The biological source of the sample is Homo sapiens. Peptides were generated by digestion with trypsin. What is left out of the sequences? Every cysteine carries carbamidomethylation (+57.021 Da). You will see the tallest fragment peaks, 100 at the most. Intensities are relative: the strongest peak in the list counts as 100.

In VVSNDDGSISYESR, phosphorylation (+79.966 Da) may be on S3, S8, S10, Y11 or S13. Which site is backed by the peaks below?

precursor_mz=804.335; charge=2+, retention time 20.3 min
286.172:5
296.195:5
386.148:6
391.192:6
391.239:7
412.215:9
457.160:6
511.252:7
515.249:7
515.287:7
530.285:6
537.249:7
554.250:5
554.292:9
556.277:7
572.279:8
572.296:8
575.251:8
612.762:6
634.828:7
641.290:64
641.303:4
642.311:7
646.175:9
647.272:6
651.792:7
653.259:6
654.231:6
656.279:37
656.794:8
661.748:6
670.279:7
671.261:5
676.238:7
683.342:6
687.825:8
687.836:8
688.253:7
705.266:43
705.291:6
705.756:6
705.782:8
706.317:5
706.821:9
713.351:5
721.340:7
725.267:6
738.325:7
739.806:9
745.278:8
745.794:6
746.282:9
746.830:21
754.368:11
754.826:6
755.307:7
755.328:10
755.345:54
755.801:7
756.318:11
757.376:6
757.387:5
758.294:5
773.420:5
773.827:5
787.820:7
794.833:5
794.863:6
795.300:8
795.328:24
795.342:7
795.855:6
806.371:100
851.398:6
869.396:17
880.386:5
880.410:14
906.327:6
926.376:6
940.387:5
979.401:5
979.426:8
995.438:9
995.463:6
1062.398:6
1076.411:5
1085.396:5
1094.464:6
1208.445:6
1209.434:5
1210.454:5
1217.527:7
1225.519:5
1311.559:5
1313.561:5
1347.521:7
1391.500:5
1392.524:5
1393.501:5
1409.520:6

The modification resides on S8; written in full, VVSNDDGS[+79.9663]ISYESR. The site that agrees with y5 at 641.290 and y6 at 754.368 is S8 and not S10. ion(s): y4 at 554.250, y5 at 641.290 and y6 at 754.368 | fits: S8 | does not fit: Y11. b5 at 515.249, y11++ at 661.748 and y10 at 1208.445: consistent with S8, not with S3.

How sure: confident, 99%
Ion assignments: 286.172 (b3), 391.192 (y3), 515.249 (b5), 554.250 (y4), 612.762 (y11-H3PO4++), 641.290 (y5), 656.279 (y12-H3PO4++), 661.748 (y11++), 670.279 (b7-NH3), 705.266 (y12++), 745.794 (y13-H2O++), 746.282 (y13-NH3++), 754.368 (y6), 755.345 (p-H3PO4++), 756.318 (b8-H3PO4), 795.328 (p-H2O++), 869.396 (b9-H3PO4), 880.410 (y8-H3PO4), 995.438 (y9-H3PO4), 1076.411 (y9-NH3), 1208.445 (y10), 1311.559 (y12-H3PO4), 1391.500 (y12-H2O), 1409.520 (y12)